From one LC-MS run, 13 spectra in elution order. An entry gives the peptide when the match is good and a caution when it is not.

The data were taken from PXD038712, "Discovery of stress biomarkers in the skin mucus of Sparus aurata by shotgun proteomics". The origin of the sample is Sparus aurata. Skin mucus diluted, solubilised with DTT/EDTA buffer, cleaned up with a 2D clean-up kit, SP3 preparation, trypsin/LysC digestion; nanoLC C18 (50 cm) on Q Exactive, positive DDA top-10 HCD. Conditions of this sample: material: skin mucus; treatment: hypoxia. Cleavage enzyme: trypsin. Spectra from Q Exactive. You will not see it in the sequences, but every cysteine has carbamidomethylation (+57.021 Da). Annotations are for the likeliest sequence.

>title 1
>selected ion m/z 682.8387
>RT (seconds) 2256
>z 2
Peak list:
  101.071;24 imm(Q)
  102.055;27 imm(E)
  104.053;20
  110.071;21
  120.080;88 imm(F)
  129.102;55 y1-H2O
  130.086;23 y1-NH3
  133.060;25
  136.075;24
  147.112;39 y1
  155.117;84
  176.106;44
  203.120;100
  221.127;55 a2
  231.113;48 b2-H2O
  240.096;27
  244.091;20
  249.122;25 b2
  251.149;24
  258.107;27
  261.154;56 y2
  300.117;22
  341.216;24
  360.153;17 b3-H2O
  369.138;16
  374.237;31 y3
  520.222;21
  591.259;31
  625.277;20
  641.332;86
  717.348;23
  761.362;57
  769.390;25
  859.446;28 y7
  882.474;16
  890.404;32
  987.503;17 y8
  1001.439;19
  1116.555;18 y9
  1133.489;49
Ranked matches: {"FTEQEQEVINK": "99%"}
Error: +0.6 ppm; Bonds covered: 6 of 10; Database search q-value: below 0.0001
Probably mixed in: VMDQEGLADEEK, charge 2, m/z 682.31; its peaks: y4 = 520.222, y5 = 591.259, y7 = 761.362, y8 = 890.404, y10 = 1133.489

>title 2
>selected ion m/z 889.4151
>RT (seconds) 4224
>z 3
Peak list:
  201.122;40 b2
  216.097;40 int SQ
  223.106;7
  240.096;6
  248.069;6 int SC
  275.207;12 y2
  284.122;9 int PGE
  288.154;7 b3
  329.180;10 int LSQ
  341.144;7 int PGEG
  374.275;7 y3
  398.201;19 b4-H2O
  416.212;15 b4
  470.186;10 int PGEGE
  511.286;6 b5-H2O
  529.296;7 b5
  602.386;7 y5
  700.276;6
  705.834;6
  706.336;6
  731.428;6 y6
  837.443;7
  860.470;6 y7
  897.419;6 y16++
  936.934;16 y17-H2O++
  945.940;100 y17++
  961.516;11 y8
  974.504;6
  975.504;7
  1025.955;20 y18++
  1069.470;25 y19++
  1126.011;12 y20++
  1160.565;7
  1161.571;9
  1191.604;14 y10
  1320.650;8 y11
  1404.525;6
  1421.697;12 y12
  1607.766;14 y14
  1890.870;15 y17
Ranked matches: {"SLSQISCPGEGETETETEEDIVKK": "99%"}
Error: -1.6 ppm; Bonds covered: 17 of 23; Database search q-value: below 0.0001

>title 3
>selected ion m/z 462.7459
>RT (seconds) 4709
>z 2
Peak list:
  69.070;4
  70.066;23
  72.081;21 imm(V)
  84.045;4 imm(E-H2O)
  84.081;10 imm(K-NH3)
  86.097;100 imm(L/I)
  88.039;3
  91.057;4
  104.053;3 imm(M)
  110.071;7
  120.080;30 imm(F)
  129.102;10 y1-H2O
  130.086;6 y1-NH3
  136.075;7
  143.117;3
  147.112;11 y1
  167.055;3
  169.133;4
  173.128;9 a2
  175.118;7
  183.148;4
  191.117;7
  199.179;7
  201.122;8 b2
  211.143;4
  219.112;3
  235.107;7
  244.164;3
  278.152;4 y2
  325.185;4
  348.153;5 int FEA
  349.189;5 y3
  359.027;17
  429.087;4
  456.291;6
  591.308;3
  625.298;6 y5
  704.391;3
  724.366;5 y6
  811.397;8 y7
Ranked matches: {"ISVFEAMK": "50%", "LSVFEAMK": "50%"}
Leucine and isoleucine cannot be told apart here.

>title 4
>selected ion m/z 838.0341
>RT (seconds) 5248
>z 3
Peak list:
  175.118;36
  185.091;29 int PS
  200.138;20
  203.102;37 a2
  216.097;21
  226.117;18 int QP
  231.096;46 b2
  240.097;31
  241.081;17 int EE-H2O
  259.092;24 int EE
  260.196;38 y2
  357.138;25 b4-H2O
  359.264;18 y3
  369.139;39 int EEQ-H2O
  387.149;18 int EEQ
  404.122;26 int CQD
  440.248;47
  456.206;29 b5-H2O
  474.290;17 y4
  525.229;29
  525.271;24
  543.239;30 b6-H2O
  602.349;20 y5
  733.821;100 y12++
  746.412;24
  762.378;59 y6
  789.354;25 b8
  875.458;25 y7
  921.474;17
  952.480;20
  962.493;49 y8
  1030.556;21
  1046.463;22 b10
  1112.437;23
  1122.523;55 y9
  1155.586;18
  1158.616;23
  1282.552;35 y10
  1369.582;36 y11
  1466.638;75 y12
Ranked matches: {"TEGSVSVEEQPSCCSLCQDVLK": "99%"}
Error: -4.9 ppm; Bonds covered: 13 of 21; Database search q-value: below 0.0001

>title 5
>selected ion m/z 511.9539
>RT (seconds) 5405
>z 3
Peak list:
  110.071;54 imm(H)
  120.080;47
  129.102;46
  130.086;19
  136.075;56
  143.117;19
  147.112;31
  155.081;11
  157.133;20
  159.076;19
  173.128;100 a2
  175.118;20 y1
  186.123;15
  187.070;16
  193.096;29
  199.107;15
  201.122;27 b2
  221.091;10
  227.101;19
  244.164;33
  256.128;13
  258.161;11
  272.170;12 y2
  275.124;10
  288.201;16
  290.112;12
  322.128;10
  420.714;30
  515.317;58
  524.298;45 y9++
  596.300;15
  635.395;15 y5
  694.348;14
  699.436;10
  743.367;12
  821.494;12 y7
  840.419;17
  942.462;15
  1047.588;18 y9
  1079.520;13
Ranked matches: {"SLEGVPESVHLLPR at M+1": "90%"}
Bonds covered: 6 of 13

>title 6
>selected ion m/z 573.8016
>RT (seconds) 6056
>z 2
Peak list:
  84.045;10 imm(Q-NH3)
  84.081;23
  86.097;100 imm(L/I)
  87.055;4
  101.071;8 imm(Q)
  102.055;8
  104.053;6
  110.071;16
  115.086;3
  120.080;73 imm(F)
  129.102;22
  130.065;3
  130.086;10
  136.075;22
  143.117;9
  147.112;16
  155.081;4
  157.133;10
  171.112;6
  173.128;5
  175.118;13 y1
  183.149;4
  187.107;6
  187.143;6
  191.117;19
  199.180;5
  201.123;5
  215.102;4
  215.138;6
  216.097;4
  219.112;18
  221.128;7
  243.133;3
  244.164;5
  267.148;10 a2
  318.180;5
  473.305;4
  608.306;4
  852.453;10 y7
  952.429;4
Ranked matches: {"FFSTFTQLR": "55%", "GPSERSKQEK at M+1": "10%"}
Another sequence also explains some of the peaks.

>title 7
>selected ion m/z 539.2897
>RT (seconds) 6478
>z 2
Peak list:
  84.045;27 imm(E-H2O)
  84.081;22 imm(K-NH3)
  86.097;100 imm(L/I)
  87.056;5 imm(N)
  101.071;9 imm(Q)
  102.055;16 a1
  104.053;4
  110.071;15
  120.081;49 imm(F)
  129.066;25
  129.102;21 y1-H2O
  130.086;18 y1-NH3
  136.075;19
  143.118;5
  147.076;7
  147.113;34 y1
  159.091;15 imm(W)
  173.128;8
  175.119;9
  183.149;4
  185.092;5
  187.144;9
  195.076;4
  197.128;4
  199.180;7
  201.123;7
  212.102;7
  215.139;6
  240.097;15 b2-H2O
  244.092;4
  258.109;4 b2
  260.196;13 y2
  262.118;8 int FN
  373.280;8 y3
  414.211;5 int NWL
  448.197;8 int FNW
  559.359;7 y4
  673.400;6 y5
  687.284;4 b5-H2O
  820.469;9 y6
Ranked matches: {"EQFNWLIK": "99%"}
Error: -0.6 ppm; Bonds covered: 6 of 7; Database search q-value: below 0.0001

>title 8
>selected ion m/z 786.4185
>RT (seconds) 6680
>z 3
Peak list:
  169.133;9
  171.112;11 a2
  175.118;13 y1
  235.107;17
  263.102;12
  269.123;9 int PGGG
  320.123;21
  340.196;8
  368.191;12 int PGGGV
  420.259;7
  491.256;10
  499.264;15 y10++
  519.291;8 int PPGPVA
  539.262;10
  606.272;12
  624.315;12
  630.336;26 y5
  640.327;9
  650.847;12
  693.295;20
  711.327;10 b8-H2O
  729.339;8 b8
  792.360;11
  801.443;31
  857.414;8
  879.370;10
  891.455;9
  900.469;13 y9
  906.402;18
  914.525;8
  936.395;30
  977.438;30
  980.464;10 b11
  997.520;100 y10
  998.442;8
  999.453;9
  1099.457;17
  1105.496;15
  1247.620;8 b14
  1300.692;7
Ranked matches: {"TPSASTPSPPGPVAIPGGGVPLNMR": "90%"}
Error: +5.4 ppm; Bonds covered: 7 of 24; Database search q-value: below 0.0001
Probably mixed in: DFGFQANWDSTGAR, charge 2, m/z 786.35; its peaks: b2 = 263.102, b3 = 320.123, y5 = 491.256, y7 = 792.360, y8 = 906.402, y9 = 977.438, y10 = 1105.496

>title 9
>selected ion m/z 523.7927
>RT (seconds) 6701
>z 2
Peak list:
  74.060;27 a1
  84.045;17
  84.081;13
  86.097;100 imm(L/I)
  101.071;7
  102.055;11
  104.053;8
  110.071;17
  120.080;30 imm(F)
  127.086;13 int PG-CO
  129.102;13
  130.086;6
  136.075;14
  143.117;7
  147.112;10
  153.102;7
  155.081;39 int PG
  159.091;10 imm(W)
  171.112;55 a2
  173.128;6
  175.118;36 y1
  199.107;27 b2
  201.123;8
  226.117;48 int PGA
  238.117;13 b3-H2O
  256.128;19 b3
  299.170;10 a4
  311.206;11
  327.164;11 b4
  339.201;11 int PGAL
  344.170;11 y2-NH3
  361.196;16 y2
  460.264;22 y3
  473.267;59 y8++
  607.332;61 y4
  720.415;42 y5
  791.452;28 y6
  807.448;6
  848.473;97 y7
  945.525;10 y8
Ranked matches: {"TPGALFVWR": "99%"}
Error: -0.1 ppm; Bonds covered: 8 of 8; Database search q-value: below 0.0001

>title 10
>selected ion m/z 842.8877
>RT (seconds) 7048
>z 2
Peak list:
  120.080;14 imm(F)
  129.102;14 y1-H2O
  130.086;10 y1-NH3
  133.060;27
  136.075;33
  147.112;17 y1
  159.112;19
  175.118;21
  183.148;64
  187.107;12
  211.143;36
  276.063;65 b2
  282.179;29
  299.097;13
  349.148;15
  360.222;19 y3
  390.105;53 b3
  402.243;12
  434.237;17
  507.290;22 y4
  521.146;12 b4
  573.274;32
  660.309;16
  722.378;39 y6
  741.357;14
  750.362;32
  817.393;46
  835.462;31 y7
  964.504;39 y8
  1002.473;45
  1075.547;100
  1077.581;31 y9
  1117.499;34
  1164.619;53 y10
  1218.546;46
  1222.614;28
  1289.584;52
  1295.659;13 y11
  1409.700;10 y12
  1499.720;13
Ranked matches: {"DCNMSLELSQFNVK": "99%"}
Error: +0.7 ppm; Bonds covered: 10 of 13; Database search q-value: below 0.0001
Probably mixed in: GAYGLFPANYVEVRQ, charge 2, m/z 842.43; its peaks: b4 = 349.148, y3 = 402.243, y9 = 1075.547, y10 = 1222.614

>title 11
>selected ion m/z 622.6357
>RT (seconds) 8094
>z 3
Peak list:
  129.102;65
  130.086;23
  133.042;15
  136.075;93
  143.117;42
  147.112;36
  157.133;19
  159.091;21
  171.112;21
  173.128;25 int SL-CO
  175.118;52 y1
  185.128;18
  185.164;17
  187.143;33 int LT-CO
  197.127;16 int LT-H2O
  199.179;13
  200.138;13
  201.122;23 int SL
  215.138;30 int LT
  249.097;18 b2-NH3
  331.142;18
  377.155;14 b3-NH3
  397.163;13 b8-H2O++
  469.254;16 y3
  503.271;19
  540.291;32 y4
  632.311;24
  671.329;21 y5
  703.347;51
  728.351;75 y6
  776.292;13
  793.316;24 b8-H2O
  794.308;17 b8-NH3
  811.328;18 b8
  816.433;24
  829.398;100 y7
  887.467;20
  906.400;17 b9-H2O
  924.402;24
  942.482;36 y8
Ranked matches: {"QHQAGSDSLLTGMAFFR": "99%"}
Error: -2.0 ppm; Bonds covered: 8 of 16; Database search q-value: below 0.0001

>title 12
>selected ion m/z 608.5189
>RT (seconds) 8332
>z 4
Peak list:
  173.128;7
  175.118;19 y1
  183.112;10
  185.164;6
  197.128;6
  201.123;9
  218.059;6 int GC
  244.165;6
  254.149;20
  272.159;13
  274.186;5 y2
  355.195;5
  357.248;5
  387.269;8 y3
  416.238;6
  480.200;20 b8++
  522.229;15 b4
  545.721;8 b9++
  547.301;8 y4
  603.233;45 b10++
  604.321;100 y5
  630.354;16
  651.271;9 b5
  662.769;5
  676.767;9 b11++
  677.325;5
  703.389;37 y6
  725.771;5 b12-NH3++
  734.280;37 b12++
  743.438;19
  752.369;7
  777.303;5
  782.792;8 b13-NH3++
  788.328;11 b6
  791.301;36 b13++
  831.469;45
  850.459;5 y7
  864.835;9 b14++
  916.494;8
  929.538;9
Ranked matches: {"RYSDEHGNMDFDNFVGCLVR": "99%"}
Error: -0.7 ppm; Bonds covered: 15 of 19; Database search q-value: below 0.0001

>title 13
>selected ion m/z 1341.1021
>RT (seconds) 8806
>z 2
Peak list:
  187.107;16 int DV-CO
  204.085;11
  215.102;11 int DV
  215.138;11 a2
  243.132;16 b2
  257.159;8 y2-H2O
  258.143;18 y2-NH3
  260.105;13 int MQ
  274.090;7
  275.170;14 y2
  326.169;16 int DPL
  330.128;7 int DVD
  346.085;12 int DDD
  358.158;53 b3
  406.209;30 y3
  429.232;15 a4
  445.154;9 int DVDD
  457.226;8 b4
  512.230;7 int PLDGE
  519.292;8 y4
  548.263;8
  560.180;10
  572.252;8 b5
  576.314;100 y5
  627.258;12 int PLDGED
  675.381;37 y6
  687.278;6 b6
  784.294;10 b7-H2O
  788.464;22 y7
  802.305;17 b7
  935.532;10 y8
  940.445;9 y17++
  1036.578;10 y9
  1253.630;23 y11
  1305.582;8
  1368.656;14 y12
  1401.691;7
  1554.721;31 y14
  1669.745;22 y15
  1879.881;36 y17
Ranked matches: {"LEDVDDDPLDGEDGCTFLVGLMQK": "99%"}
Error: +0.5 ppm; Bonds covered: 18 of 23; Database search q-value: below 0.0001